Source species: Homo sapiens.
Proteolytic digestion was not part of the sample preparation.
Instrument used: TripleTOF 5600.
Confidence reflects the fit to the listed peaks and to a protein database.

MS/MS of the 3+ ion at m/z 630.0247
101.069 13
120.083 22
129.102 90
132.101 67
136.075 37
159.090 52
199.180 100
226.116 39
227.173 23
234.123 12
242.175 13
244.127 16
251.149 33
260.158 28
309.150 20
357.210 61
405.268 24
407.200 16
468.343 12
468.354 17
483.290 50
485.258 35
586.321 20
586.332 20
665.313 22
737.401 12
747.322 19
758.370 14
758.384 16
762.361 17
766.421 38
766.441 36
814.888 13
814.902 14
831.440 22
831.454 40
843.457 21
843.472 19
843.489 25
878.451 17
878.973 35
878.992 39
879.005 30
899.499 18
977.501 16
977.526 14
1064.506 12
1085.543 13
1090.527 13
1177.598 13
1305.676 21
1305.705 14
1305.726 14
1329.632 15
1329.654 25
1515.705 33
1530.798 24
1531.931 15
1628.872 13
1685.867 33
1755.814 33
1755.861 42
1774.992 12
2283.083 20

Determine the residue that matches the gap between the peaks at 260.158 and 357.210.
A gap of 97.052 fits proline (P), residue mass 97.053.

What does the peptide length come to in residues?
16 residues in total.

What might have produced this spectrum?
LIKIKEWVDKYDPGAL (very high)

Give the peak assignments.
[(132.10, "y_1"), (260.16, "y_3"), (357.21, "y_4"), (878.45, "y_8"), (977.50, "y_9"), (831.45, "y_14(2+)"), (1774.99, "y_15"), (227.17, "b_2"), (468.35, "b_4"), (766.42, "b_12(2+)"), (1628.87, "b_13"), (1685.87, "b_14"), (843.47, "b_14(2+)"), (878.99, "b_15(2+)"), (758.38, "y_13-H2O(2+)"), (199.18, "a_2"), (226.12, "internal-PGA"), (136.08, "immonium Y"), (159.09, "immonium W")]

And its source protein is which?
Obg-like ATPase 1 (OLA1, Q9NTK5), residues 244 to 259.

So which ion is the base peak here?
Assignment for m/z 199.180: a_2, i.e. the first 2 residues (LI), charge 1+, minus CO.

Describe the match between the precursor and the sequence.
The theoretical m/z is 630.0241, which gives an error of +0.9 ppm.

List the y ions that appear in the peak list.
y1, y3, y4, y8, y9, y14 and y15.